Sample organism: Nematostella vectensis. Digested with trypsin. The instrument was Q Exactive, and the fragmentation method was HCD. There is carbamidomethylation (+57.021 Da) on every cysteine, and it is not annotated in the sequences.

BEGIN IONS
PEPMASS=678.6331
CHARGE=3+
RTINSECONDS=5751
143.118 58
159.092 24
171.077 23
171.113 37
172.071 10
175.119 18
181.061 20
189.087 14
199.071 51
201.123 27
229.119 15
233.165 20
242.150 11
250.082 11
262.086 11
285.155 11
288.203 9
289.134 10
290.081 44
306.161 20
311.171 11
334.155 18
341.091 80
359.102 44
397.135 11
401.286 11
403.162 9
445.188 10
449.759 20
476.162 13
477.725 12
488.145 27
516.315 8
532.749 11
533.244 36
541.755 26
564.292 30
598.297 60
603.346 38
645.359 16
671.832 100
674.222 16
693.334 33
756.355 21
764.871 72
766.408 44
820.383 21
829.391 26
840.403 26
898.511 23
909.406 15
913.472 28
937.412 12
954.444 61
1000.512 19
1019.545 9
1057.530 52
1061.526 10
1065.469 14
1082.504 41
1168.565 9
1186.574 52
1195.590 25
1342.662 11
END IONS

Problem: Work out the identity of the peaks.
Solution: y4 at 564.29, y5 +E at 693.33, y6 +F at 840.40, y7 +N at 954.44, y7^2 at 477.73, y8 +Q at 1082.50, y8^2 at 541.76, y9 +L at 1195.59, y9^2 at 598.30, y10 +F at 1342.66, y10^2 at 671.83, y11^2 +W at 764.87, y12^2 +E at 829.39, y13^2 +C at 909.41, y7-NH3 at 937.41, y8-NH3 at 1065.47, y8-H2O^2 at 532.75, y8-NH3^2 at 533.24, y11-NH3^2 at 756.36, y12-H2O^2 at 820.38, b2-H2O at 199.07, b3-H2O at 359.10, b4-H2O at 488.15, b5-H2O at 674.22, a2 at 189.09, internal LQ at 242.15, internal TC at 262.09, internal CE at 290.08, internal WF-CO at 306.16, internal WF at 334.16, internal CEW at 476.16, Imm-W at 159.09

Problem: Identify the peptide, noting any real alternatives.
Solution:
* ESCEWFLQNFETCRK 0.99